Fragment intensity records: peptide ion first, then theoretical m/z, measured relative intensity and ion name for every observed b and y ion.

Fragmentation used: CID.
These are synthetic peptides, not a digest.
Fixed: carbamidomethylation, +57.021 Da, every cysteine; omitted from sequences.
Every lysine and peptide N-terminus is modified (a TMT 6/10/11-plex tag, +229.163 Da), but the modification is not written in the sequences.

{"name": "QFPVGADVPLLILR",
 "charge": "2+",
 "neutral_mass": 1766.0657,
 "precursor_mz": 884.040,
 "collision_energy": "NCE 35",
 "ms2": [[1262.78, 999, "y12"], [823.58, 879, "y7"], [944.50, 699, "b7"], [505.30, 470, "b2"], [358.23, 400, "b1"], [1409.85, 300, "y13"], [1043.57, 290, "b8"], [1066.66, 230, "y10"], [724.51, 220, "y6"], [701.42, 150, "b4"], [938.60, 90, "y8"], [829.48, 70, "b6"], [1165.73, 70, "y11"], [1592.96, 70, "b13"], [705.43, 60, "y13(2+)"], [758.44, 60, "b5"], [1009.64, 60, "y9"], [602.35, 50, "b3"], [1253.71, 50, "b10"], [1366.79, 50, "b11"], [1479.88, 40, "b12"], [288.20, 20, "y2"], [401.29, 20, "y3"], [514.37, 20, "y4"], [627.46, 20, "y5"], [631.90, 20, "y12(2+)"]]}

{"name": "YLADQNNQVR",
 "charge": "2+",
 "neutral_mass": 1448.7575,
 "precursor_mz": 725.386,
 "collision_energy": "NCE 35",
 "ms2": [[692.38, 999, "b4"], [758.39, 909, "y6"], [1057.54, 240, "y9"], [944.45, 220, "y8"], [393.23, 190, "b1"], [506.32, 190, "b2"], [577.35, 160, "b3"], [873.42, 120, "y7"], [1275.65, 90, "b9"], [820.44, 70, "b5"], [516.29, 60, "y4"], [934.48, 60, "b6"], [1176.58, 60, "b8"], [630.33, 50, "y5"], [1048.53, 50, "b7"], [402.25, 10, "y3"]]}

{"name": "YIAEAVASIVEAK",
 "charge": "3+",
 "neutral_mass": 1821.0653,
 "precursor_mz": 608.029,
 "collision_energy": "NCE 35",
 "ms2": [[376.28, 999, "y1"], [675.42, 622, "y4"], [576.36, 540, "y3"], [447.31, 507, "y2"], [577.35, 147, "b3"], [523.33, 115, "y8(2+)"], [473.79, 98, "y7(2+)"], [876.50, 65, "b6"], [506.32, 49, "b2"], [658.88, 49, "y11(2+)"], [338.22, 33, "y4(2+)"], [438.27, 33, "y6(2+)"], [623.37, 33, "y10(2+)"], [947.54, 33, "b7"], [393.23, 16, "b1"], [788.51, 16, "y5"], [875.54, 16, "y6"], [1034.57, 16, "b8"], [1147.66, 16, "b9"]]}

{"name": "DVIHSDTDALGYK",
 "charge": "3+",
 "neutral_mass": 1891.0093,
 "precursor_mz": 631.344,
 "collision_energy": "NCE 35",
 "ms2": [[592.29, 999, "b9(2+)"], [596.36, 649, "y3"], [556.77, 450, "b8(2+)"], [648.84, 410, "b10(2+)"], [677.35, 410, "b11(2+)"], [376.28, 220, "y1"], [539.34, 190, "y2"], [724.88, 170, "y11(2+)"], [444.27, 140, "b2"], [709.44, 140, "y4"], [557.35, 100, "b3"], [448.74, 80, "b6(2+)"], [599.81, 80, "y9(2+)"], [780.48, 80, "y5"], [758.88, 70, "b12(2+)"], [499.26, 60, "b7(2+)"], [668.34, 60, "y10(2+)"], [781.44, 60, "b5"], [694.41, 50, "b4"], [895.51, 30, "y6"], [347.71, 20, "b4(2+)"], [391.22, 20, "b5(2+)"], [896.47, 20, "b6"], [996.56, 20, "y7"], [774.42, 10, "y12(2+)"], [997.52, 10, "b7"]]}

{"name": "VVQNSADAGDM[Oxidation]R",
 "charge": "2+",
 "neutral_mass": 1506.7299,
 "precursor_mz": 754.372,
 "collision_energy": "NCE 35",
 "ms2": [[1186.59, 999, "b10"], [943.50, 916, "b7"], [565.24, 416, "y5"], [322.15, 291, "y2"], [329.24, 83, "b1"], [428.31, 83, "b2"], [1179.51, 83, "y11"], [556.37, 42, "b3"], [670.41, 42, "b4"], [828.48, 42, "b6"], [1014.54, 42, "b8"]]}

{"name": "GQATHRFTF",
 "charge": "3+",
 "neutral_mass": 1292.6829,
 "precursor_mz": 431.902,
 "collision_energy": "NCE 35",
 "ms2": [[564.81, 999, "b8(2+)"], [354.18, 750, "y5(2+)"], [707.36, 750, "y5"], [362.70, 687, "b5(2+)"], [486.29, 609, "b3"], [570.30, 515, "y4"], [415.25, 484, "b2"], [514.29, 484, "b7(2+)"], [587.34, 390, "b4"], [404.71, 359, "y6(2+)"], [166.09, 328, "y1"], [440.75, 297, "b6(2+)"], [267.13, 187, "y2"], [414.20, 187, "y3"], [285.66, 141, "y4(2+)"], [808.41, 109, "y6"], [287.19, 47, "b1"], [504.26, 31, "y8(2+)"], [724.39, 16, "b5"]]}

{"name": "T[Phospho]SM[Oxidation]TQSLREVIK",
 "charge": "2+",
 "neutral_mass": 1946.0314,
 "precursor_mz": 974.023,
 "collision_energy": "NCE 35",
 "ms2": [[768.93, 999, "y11(2+)"], [376.28, 450, "y1"], [1536.86, 350, "y11"], [786.39, 290, "b11(2+)"], [1571.77, 230, "b11"], [1073.69, 220, "y7"], [588.43, 210, "y3"], [489.36, 200, "y2"], [874.36, 180, "b5"], [717.47, 160, "y4"], [873.57, 160, "y5"], [411.18, 140, "b1"], [1302.79, 130, "y9"], [1359.62, 120, "b9"], [986.66, 100, "y6"], [1201.75, 100, "y8"], [1458.69, 100, "b10"], [1074.47, 90, "b7"], [1449.83, 70, "y10"], [680.31, 60, "b9(2+)"], [729.85, 60, "b10(2+)"], [601.38, 50, "y8(2+)"], [746.30, 50, "b4"], [1230.58, 50, "b8"], [615.79, 40, "b8(2+)"], [725.42, 40, "y10(2+)"], [498.22, 30, "b2"], [645.25, 30, "b3"], [651.90, 30, "y9(2+)"], [493.83, 10, "y6(2+)"], [537.35, 10, "y7(2+)"]]}

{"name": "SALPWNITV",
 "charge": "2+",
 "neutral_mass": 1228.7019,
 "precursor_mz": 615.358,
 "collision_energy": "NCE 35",
 "ms2": [[501.32, 999, "b3"], [1011.58, 799, "b7"], [729.39, 485, "y6"], [898.50, 342, "b6"], [219.13, 285, "y2"], [598.38, 228, "b4"], [784.46, 86, "b5"], [388.24, 57, "b2"], [332.22, 29, "y3"], [446.26, 29, "y4"]]}

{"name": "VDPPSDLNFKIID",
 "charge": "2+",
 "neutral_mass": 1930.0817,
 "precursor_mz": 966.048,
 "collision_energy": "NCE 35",
 "ms2": [[1487.83, 999, "y11"], [444.27, 979, "b2"], [842.99, 260, "b11(2+)"], [1091.67, 200, "y7"], [899.53, 180, "b12(2+)"], [840.43, 120, "b6"], [786.45, 110, "b10(2+)"], [744.42, 100, "y11(2+)"], [329.24, 60, "b1"], [1602.86, 50, "y12"], [717.47, 40, "y4"], [1293.73, 40, "y9"], [864.54, 30, "y5"], [1390.78, 30, "y10"], [978.58, 20, "y6"], [1206.69, 20, "y8"], [1214.63, 20, "b9"], [801.93, 10, "y12(2+)"], [1067.56, 10, "b8"]]}

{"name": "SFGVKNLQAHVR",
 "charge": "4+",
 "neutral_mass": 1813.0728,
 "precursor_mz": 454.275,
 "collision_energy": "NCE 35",
 "ms2": [[546.33, 999, "b6(2+)"], [547.33, 879, "b11(3+)"], [482.28, 659, "y4"], [489.31, 599, "b5(2+)"], [602.88, 460, "b7(2+)"], [610.34, 460, "y5"], [521.29, 360, "b3"], [411.25, 260, "y3"], [666.91, 170, "b8(2+)"], [362.22, 110, "y6(2+)"], [514.30, 100, "b10(3+)"], [597.87, 100, "y8(2+)"], [620.36, 90, "b4"], [702.42, 90, "b9(2+)"], [274.19, 70, "y2"], [206.13, 60, "y3(2+)"], [175.12, 40, "y1"], [241.65, 40, "y4(2+)"], [419.24, 40, "y7(2+)"], [464.27, 40, "b2"], [723.43, 40, "y6"], [241.81, 30, "y6(3+)"], [398.91, 30, "y8(3+)"], [499.97, 30, "y11(3+)"], [431.94, 20, "y9(3+)"], [837.47, 20, "y7"], [305.67, 10, "y5(2+)"], [317.20, 10, "b1"]]}

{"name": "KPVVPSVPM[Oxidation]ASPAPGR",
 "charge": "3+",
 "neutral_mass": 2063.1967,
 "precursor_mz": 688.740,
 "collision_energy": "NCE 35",
 "ms2": [[583.39, 999, "b7(2+)"], [441.81, 819, "b4(2+)"], [899.44, 719, "y9"], [450.22, 659, "y9(2+)"], [1165.77, 430, "b7"], [533.85, 410, "b6(2+)"], [882.62, 360, "b4"], [1182.59, 290, "y12"], [497.28, 250, "y5"], [392.28, 240, "b3(2+)"], [584.32, 210, "y6"], [591.80, 180, "y12(2+)"], [655.35, 170, "y7"], [587.43, 130, "b1"], [784.47, 130, "b11(2+)"], [802.39, 80, "y8"], [294.22, 60, "b1(2+)"], [329.19, 50, "y3"], [783.55, 50, "b3"], [868.51, 50, "b13(2+)"], [1066.70, 50, "b6"], [1477.78, 50, "y15"], [499.76, 40, "y10(2+)"], [739.40, 40, "y15(2+)"], [740.95, 40, "b10(2+)"], [490.34, 30, "b5(2+)"], [705.43, 30, "b9(2+)"], [998.51, 30, "y10"], [342.74, 20, "b2(2+)"], [400.23, 20, "y4"], [631.92, 20, "b8(2+)"], [641.33, 20, "y13(2+)"], [945.55, 20, "b15(2+)"], [1085.54, 20, "y11"], [401.70, 10, "y8(2+)"], [1281.66, 10, "y13"]]}